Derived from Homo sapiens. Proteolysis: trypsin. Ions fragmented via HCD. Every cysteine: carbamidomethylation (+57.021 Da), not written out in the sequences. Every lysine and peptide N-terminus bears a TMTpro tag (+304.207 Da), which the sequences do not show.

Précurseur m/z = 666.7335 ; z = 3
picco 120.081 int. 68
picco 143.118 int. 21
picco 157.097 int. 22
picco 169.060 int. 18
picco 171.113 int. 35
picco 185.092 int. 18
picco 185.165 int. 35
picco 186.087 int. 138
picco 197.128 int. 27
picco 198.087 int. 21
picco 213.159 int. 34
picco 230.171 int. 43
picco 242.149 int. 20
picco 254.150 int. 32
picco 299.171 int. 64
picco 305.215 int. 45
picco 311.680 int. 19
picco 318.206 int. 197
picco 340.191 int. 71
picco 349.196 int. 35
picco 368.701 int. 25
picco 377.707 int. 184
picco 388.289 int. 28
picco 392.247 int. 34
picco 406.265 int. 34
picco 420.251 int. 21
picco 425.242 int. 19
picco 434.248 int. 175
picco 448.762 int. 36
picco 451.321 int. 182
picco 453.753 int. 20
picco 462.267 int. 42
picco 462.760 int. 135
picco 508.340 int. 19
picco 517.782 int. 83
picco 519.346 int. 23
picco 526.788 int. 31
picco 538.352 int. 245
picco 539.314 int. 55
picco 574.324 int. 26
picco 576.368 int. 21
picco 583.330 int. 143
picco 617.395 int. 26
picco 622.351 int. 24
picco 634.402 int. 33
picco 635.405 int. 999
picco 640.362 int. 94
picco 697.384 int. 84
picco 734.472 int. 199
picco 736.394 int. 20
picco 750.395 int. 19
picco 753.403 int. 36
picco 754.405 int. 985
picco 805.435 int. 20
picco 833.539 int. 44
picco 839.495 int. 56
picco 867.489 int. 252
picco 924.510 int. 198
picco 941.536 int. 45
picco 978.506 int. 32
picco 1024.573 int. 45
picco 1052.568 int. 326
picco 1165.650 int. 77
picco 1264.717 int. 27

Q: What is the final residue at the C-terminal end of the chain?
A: Lysine [K].

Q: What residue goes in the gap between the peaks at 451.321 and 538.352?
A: Between the peaks lies a gap of 87.031, matching serine (S), for which the residue mass is 87.032.

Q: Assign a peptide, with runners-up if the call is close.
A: SFTGGLGQLVVPSK, high, 99%

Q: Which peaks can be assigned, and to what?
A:
m/z 635.405: y3+
m/z 754.405: b5+
m/z 1052.568: b8+
m/z 867.489: b6+
m/z 538.352: y2+
m/z 734.472: y4+
m/z 924.510: b7+
m/z 318.206: y3++
m/z 451.321: y1+
m/z 186.087: internal GQ
m/z 640.362: b3+
m/z 697.384: b4+
m/z 1165.650: b9+
m/z 120.081: imm. F
m/z 299.171: internal LGQ
m/z 839.495: a6+
m/z 539.314: b2+
m/z 305.215: tag ion
m/z 1024.573: a8+
m/z 833.539: y5+
m/z 171.113: internal GL
m/z 185.165: internal LV-CO
m/z 392.247: b1+
m/z 213.159: internal LV
m/z 1264.717: b10+
m/z 197.128: internal VP
m/z 617.395: y3-H2O+
m/z 622.351: b3-H2O+
m/z 157.097: internal PS-CO
m/z 143.118: internal GL-CO
m/z 242.149: internal QL
m/z 736.394: b5-H2O+
m/z 185.092: internal PS

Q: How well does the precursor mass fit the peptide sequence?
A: Taking 666.7342 as the calculated m/z, the error equals -1.0 ppm.

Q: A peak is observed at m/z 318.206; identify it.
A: The peak at m/z 318.206 is assigned to y3++, which represents the last 3 residues (PSK), charge 2+.